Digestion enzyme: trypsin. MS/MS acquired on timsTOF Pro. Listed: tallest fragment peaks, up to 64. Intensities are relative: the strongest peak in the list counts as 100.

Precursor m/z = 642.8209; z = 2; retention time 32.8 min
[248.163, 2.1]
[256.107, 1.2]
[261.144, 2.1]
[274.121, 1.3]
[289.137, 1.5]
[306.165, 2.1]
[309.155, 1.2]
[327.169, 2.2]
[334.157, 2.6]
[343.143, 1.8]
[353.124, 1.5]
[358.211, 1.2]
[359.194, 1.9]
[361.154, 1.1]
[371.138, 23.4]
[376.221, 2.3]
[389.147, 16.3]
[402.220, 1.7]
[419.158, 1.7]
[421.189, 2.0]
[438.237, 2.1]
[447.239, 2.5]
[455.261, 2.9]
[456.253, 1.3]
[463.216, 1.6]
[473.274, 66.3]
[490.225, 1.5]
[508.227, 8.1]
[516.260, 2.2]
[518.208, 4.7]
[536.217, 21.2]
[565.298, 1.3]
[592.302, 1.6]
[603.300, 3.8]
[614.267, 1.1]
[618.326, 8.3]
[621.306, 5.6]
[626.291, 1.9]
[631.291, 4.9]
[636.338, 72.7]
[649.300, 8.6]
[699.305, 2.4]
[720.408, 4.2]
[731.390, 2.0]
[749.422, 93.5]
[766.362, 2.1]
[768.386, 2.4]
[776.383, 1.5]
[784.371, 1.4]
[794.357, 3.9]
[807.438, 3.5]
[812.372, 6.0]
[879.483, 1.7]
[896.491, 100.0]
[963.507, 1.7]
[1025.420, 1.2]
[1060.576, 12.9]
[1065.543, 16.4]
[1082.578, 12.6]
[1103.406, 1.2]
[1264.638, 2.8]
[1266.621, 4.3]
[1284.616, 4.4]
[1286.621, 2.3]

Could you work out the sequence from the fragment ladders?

The 2+ precursor ion, m/z 642.8209, has neutral mass 1283.627 Da.

y series, read from the C-terminus, starting from water plus a proton (19.018):
y2 248.163: +229.145 = possibly K + T
y3 376.221: +128.058 = Q
y4 473.274: +97.053 = P
y5 636.338: +163.064 = Y
y6 749.422: +113.084 = L/I
y7 896.491: +147.069 = F
y8 1082.578: +186.087 = W
From the final y ion to the full peptide (MH+): 202.06 = possibly D + S

The b series is read from the N-terminus and starts from a proton (1.007):
b 389.147: +388.140 = an open gap
b 536.217: +147.070 = F
b 649.300: +113.083 = L/I
b 812.372: +163.072 = Y

What the steps support is [202.06 Da]WFLYPQ[229.145 Da]; they leave the rest open. L = Leu or Ile.

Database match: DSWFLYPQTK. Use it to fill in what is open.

202.06 = DS (calculated 202.059)
229.145 = TK (calculated 229.143)
Total: 1283.619 Da calculated, 1283.627 Da from the precursor.

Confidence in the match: confident, 99%
Assigned peaks: 248.16 y2, 256.11 int. SW-H2O, 274.12 int. SW, 309.16 int. PQT-H2O, 327.17 int. PQT, 334.16 int. WF, 358.21 y3-H2O, 359.19 y3-NH3, 361.15 a3, 371.14 b3-H2O, 376.22 y3, 389.15 b3, 421.19 int. SWF, 447.24 int. WFL, 455.26 y4-H2O, 473.27 y4, 518.21 b4-H2O, 536.22 b4, 618.33 y5-H2O, 621.31 a5, 631.29 b5-H2O, 636.34 y5, 649.30 b5, 749.42 y6, 784.37 a6, 794.36 b6-H2O, 812.37 b6, 896.49 y7, 1065.54 y8-NH3, 1082.58 y8